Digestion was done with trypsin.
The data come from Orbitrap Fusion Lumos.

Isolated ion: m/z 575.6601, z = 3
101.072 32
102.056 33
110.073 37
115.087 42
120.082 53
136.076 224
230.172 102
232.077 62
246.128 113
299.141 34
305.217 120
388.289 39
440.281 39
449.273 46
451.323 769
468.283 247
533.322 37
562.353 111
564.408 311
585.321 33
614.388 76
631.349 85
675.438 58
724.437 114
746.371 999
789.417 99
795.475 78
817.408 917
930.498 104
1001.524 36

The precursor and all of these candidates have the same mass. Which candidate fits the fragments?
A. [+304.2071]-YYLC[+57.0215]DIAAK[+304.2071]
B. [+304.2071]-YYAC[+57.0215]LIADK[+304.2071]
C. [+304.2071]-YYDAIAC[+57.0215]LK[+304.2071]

Choose C, [+304.2071]-YYDAIAC[+57.0215]LK[+304.2071]. Matching b and y ions: 3 for A, 3 for B and 10 for C.

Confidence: 0.99
Peak identities: immonium Y 136.076, internal AC[+57.0215] 232.077, tag ion 305.217, a1 440.281, y1 451.323, b1 468.283, y2 564.408, b2 631.349, y3 724.437, b3 746.371, a4 789.417, y4 795.475, b4 817.408, b5 930.498, b6 1001.524